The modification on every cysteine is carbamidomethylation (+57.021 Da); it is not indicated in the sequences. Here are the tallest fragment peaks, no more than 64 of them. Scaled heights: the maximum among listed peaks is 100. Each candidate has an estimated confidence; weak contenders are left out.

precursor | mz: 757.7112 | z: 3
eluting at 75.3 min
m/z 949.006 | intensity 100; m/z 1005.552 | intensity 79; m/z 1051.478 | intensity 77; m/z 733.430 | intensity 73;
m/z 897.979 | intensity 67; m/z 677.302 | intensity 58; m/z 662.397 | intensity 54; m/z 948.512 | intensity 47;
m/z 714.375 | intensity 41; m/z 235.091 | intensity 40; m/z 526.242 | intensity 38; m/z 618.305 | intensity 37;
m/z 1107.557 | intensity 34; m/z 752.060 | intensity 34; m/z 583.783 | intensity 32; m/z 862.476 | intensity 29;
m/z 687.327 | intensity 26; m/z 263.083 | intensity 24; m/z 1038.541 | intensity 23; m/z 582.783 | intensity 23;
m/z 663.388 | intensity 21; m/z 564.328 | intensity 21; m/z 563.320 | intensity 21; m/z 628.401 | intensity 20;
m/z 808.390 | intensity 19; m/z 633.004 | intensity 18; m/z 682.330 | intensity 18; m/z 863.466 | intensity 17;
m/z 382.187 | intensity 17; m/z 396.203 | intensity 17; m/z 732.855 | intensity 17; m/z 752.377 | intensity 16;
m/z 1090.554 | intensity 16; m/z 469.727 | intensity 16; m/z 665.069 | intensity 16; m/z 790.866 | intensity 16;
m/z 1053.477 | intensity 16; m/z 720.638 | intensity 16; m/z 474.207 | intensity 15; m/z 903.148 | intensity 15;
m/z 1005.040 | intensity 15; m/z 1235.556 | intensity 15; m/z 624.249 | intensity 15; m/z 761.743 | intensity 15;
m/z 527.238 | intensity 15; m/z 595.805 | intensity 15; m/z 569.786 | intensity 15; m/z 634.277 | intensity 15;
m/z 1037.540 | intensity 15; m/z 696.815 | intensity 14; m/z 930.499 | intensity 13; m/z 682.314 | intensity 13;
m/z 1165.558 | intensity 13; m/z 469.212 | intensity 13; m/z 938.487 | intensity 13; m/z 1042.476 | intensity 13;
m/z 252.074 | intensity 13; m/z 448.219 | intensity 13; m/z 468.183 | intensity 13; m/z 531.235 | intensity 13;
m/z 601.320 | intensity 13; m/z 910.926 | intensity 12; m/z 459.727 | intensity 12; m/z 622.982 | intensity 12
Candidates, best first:
1. MHIPESLQDLASSEAVQFLR (0.90)
Formula: C99H159N27O32S | Mass error: -10.9 ppm | Explained intensity: 32% | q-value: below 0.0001 | Neutral mass: 2270.112 Da
Matched peaks: 563.32 (y4), 662.40 (y5), 733.43 (y6), 862.48 (y7), 1107.56 (y10), 382.19 (b3), 808.39 (b7), 1051.48 (b9), 526.24 (b9²⁺), 582.78 (b10²⁺), 618.31 (b11²⁺), 1090.55 (y10-NH3), 677.30 (b6-H2O), 459.73 (b8-H2O²⁺), 696.82 (b13-NH3²⁺)

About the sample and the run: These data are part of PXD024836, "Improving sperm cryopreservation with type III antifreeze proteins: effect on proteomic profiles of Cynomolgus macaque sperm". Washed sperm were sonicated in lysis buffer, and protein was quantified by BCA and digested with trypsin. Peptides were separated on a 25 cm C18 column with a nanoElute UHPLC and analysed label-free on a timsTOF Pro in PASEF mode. Sample details: organism: Macaca fascicularis; material: sperm. Digestion protease: trypsin. Spectra were acquired on timsTOF Pro.